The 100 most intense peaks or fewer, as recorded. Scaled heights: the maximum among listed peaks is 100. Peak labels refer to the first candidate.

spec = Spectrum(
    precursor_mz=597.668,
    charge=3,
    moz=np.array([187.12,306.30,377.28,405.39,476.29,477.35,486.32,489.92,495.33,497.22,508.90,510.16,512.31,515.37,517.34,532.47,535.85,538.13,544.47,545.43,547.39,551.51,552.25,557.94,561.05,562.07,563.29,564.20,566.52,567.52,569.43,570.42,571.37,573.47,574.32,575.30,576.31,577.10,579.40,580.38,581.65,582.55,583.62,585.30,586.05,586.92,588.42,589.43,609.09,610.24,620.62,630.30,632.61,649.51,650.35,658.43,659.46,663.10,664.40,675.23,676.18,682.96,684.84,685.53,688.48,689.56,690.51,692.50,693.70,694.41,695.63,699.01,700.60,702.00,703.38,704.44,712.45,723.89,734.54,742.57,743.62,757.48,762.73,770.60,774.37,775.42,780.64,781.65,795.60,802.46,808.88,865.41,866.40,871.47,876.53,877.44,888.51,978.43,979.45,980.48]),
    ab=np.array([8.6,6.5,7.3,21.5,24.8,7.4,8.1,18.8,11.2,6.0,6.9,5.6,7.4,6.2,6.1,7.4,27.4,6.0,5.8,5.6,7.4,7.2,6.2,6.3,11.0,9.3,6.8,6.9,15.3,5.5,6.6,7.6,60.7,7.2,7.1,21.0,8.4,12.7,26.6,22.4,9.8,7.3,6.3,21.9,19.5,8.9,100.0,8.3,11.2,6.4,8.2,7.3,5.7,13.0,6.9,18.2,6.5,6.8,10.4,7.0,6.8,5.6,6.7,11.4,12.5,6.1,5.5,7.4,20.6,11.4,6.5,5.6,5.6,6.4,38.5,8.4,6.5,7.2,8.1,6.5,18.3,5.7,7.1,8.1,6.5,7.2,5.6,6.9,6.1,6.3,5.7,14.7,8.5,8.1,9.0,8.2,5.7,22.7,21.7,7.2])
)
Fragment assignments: y2 +MR = 306.30; y3 +V = 405.39; y4 +A = 476.29; y5 +V = 575.30; y6 +Q = 703.38; y7 +V = 802.46; b3 +TFK = 377.28; b7 = 775.42; b8 +L = 888.51; b9(2+) +T = 495.33; b11(2+) +VQ = 609.09; b14(2+) +VAV = 743.62; b5-H2O = 571.37; b9-H2O(2+) = 486.32; b10-H2O(2+) = 535.85; b12-H2O(2+) = 649.51; b14-H2O(2+) = 734.54; b12(2+) or b6-H2O = 658.43; y4 iso1 = 477.35; y5 iso1 = 576.31; y6 iso1 = 704.44
Ranking:
1. TFKPDSVLTVQVAVMR (near certain)
Formula: C80H135N21O23S
Calculated mass: 1789.9760 Da
Explained intensity: 30%
Bonds covered: 9 of 15
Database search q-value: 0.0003
Measured neutral mass: 1789.982 Da

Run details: This one is from Magallana gigas. Recorded for this sample: material: gill mitochondria; extract: phosphoprotein-enriched mitochondrial proteins. The sample was digested using trypsin. Fragment masses are of low resolution, good to about 0.5 m/z.